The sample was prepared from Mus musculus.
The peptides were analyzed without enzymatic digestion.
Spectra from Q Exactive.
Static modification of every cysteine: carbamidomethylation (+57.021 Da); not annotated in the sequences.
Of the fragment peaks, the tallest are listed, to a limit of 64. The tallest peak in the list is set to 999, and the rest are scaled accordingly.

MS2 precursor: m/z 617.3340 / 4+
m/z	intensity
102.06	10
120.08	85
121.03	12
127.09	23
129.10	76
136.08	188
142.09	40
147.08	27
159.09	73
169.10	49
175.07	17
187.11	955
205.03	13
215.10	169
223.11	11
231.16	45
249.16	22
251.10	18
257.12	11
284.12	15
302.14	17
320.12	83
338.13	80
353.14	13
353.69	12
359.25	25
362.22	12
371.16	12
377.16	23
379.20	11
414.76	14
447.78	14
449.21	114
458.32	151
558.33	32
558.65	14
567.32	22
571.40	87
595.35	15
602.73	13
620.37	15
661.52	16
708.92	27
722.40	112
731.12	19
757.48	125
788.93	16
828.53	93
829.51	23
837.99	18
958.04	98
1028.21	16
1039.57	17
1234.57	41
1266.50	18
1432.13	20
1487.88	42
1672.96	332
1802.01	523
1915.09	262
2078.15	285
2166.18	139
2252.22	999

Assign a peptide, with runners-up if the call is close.
DVSSYLEGQAAKEFIAWLVKGR-(amid)
Estimated confidence: almost certain

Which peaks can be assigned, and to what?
{"y20": 2252.22, "a2": 187.11, "y16": 1802.01, "y15": 1672.96, "y18": 2078.15, "y17": 1915.09, "Imm-Y": 136.08, "b2": 215.10, "y4": 458.32, "y6": 757.48, "y19^3+": 722.40, "y17^2+": 958.04, "y7": 828.53, "y5": 571.40, "Imm-F": 120.08, "int. SSY-H2O": 320.12, "int. SSY": 338.13, "Imm-W": 159.09, "y2": 231.16, "y13": 1487.88, "y15^3+": 558.33, "y12^2+": 708.92, "int. SS-CO": 147.08, "y3": 359.25, "int. SY": 251.10, "b3": 302.14, "int. SS": 175.07, "y18^2+": 1039.57, "b3-H2O": 284.12, "y7^2+": 414.76, "b4-H2O": 371.16, "int. SY-CO": 223.11, "int. GQA": 257.12, "Imm-E": 102.06}

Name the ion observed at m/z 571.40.
m/z 571.40 is identified as y5, representing the last 5 residues (LVKGR), charge 1+.

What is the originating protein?
Pro-glucagon (Gcg, P55095), residues 106 to 127.

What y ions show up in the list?
y2, y3, y4, y5, y6, y7, y12, y13, y15, y16, y17, y18, y19 and y20.

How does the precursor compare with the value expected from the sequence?
With a calculated m/z of 617.3339, the error comes to +0.1 ppm.